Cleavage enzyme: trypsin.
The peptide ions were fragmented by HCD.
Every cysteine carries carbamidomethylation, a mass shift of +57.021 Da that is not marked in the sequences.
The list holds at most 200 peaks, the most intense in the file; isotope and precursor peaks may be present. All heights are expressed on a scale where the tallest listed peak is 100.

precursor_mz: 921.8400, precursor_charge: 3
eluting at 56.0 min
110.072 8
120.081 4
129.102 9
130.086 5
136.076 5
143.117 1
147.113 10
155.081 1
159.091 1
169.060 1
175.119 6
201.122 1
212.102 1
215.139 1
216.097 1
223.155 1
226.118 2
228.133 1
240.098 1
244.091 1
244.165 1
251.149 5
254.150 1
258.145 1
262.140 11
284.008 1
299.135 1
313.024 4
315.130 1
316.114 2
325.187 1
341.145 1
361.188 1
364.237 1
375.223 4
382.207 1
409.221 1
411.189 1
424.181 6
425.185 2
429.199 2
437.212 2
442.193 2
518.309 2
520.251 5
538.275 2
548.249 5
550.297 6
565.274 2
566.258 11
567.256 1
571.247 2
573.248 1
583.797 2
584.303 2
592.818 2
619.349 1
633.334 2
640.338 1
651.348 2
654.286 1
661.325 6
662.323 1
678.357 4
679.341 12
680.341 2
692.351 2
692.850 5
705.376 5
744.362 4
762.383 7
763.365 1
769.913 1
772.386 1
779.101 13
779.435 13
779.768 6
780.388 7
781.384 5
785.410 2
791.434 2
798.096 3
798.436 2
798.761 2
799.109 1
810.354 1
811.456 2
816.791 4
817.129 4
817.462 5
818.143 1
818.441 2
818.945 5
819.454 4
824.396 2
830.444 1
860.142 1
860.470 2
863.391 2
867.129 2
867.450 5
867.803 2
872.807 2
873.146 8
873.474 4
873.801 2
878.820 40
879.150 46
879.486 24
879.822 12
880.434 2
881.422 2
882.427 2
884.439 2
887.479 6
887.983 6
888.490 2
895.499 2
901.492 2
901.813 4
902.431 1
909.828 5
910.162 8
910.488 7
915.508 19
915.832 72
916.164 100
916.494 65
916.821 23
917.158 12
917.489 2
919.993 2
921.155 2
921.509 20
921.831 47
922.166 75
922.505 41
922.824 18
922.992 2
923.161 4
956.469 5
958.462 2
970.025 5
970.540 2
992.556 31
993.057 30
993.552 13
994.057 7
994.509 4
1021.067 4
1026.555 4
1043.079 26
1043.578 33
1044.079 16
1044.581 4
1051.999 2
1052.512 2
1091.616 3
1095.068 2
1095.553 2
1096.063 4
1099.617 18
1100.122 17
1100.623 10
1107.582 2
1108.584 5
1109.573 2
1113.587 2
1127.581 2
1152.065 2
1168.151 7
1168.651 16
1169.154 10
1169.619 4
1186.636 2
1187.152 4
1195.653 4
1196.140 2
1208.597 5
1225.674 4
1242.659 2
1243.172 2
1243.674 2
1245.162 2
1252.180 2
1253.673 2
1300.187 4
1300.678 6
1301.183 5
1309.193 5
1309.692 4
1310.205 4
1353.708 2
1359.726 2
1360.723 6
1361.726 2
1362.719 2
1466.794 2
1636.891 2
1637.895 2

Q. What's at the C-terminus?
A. K (lysine).

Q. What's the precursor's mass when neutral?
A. Taking the proton mass 1.00728 off the m/z and then multiplying by 3 gives 2762.498 Da.

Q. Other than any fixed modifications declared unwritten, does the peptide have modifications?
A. Yes. Modification list: deamidation on Q1.

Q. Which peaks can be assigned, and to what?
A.
147.11  y1+ +K
262.14  y2+ +D
375.22  y3+ +L
772.39  y6+ +FSY
956.47  y8+ +PS
1225.67  y10+ +LR
1353.71  y11+ +Q
1466.79  y12+ +L
1636.89  y14+ +GI
818.95  y14++
887.48  y15++ +H
992.56  y17++ +PL
1043.08  y18++ +T
1099.62  y19++ +L
1168.15  y20++ +H
816.79  y21+++ +L
878.82  y23+++ +GE
316.11  b3+ +Q(deam)GE
429.20  b4+ +L
566.26  b5+ +H
679.34  b6+ +L
780.39  b7+ +T
1127.58  b10+ +PLH
592.82  b11++ +G
769.91  b14++ +ILQ
1113.59  b20++
1309.19  b23++ +YLD
129.10  y1-H2O+
130.09  y1-NH3+
1095.55  y9-NH3+
169.06  b2-H2O+
411.19  b4-H2O+
548.25  b5-H2O+
661.33  b6-H2O+
762.38  b7-H2O+
763.37  b7-NH3+
1109.57  b10-H2O+
583.80  b11-H2O++
640.34  b12-H2O++
895.50  b16-H2O++
1186.64  b21-NH3++
1242.66  b22-H2O++
1300.19  b23-H2O++
1300.68  b23-NH3++
651.35  a6+
915.83  p-H2O+++
921.83  p+++
215.14  internal LT
223.16  internal LH-CO
251.15  internal LH
364.24  internal LHL
437.21  internal GELH
518.31  internal PLHGI
110.07  imm H
120.08  imm F
136.08  imm Y
567.26  b5+ M+1
584.30  b11-H2O++ M+1
662.32  b6-H2O+ M+1
680.34  b6+ M+1
817.13  y21+++ M+1
817.46  y21+++ M+2
819.45  y14++ M+1
879.15  y23+++ M+1
879.49  y23+++ M+2
879.82  y23+++ M+3
887.98  y15++ M+1
888.49  y15++ M+2
916.16  p-H2O+++ M+1
916.49  p-H2O+++ M+2
916.82  p-H2O+++ M+3
922.17  p+++ M+1
922.51  p+++ M+2
993.06  y17++ M+1
993.55  y17++ M+2
994.06  y17++ M+3
1043.58  y18++ M+1
1044.08  y18++ M+2
1044.58  y18++ M+3
1100.12  y19++ M+1
1100.62  y19++ M+2
1168.65  y20++ M+1
1169.15  y20++ M+2
1301.18  b23-NH3++ M+1
1309.69  b23++ M+1
1637.90  y14+ M+1

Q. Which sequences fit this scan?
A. Q(deam)GELHLTPLHGILQLRPSFSYLDK (confidence 0.90)